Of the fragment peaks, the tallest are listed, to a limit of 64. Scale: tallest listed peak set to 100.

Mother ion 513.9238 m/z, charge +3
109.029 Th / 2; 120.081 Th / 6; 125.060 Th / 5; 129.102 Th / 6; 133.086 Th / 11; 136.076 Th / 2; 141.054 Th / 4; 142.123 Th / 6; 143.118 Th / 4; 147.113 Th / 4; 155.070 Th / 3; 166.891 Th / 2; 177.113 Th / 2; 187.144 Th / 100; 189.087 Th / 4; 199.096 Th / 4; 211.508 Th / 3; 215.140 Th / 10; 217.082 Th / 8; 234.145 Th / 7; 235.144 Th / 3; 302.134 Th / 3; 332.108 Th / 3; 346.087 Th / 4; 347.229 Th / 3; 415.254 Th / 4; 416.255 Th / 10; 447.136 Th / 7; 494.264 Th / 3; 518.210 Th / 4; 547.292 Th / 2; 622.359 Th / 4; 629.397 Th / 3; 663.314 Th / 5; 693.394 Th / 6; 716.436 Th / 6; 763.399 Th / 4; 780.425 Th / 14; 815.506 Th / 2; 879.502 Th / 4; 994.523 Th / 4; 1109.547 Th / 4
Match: TITDDDVSAKM(ox)LSK (99%)
Elemental formula: C63H110N16O26S
Monoisotopic mass: 1538.7498 Da
Cleavages seen: 11 of 13
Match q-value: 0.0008
Protein match: Uncharacterized protein (AWC38_SpisGene4534, A0A2B4SQ90)
Taxon: Stylophora pistillata
Ions assigned:
109.029 Th / 2 (n/a); 120.081 Th / 6 (n/a); 125.060 Th / 5 (n/a); 129.102 Th / 6 (y1-H2O); 133.086 Th / 11 (n/a); 136.076 Th / 2 (n/a); 141.054 Th / 4 (n/a); 142.123 Th / 6 (n/a); 143.118 Th / 4 (n/a); 147.113 Th / 4 (y1); 155.070 Th / 3 (n/a); 166.891 Th / 2 (n/a); 177.113 Th / 2 (n/a); 187.144 Th / 100 (a2); 189.087 Th / 4 (int(TD-CO)); 199.096 Th / 4 (n/a); 211.508 Th / 3 (n/a); 215.140 Th / 10 (b2); 217.082 Th / 8 (int(TD)); 234.145 Th / 7 (y2); 235.144 Th / 3 (n/a); 302.134 Th / 3 (int(DVS)); 332.108 Th / 3 (int(TDD)); 346.087 Th / 4 (int(DDD)); 347.229 Th / 3 (y3); 415.254 Th / 4 (n/a); 416.255 Th / 10 (n/a); 447.136 Th / 7 (int(TDDD)); 494.264 Th / 3 (y4); 518.210 Th / 4 (n/a); 547.292 Th / 2 (n/a); 622.359 Th / 4 (y5); 629.397 Th / 3 (y6-CH4SO); 663.314 Th / 5 (y12^2+); 693.394 Th / 6 (y6); 716.436 Th / 6 (n/a); 763.399 Th / 4 (y7-NH3); 780.425 Th / 14 (y7); 815.506 Th / 2 (n/a); 879.502 Th / 4 (y8); 994.523 Th / 4 (y9); 1109.547 Th / 4 (y10)

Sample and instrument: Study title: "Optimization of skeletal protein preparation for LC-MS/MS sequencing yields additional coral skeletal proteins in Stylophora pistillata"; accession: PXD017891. Material from Stylophora pistillata was analysed. The sample: material: skeleton organic matrix; extract: water-insoluble organic matrix (ISOM). The sample was digested using trypsin. MS used: Orbitrap Fusion Lumos.